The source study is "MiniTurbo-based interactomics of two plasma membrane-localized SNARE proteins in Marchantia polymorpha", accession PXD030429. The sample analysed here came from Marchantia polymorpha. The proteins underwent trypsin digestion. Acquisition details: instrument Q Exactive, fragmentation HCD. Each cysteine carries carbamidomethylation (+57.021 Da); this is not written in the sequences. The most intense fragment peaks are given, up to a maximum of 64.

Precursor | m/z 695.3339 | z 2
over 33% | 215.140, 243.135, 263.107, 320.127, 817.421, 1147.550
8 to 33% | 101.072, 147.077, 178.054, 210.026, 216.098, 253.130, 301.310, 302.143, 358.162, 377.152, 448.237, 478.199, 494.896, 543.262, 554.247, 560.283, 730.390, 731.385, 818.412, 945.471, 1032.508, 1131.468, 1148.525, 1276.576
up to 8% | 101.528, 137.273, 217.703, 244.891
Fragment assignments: {"y1+ +Q": 147.077, "y4+ +REQ": 560.283, "y6+ +GI": 730.390, "y7+ +S": 817.421, "y8+ +Q": 945.471, "y9+ +S": 1032.508, "y10+ +D": 1147.550, "y11+ +E": 1276.576, "b2+ +IE": 243.135, "b3+ +D": 358.162, "y4-NH3+": 543.262, "a2+": 215.140, "SQ internal": 216.098, "imm. Q": 101.072}
Peptide: IEDSQSGIREQQ
How sure: 99%
Chemical formula: C55H92N18O24
Calculated monoisotopic mass: 1388.6532 Da
Protein's organism: Marchantia polymorpha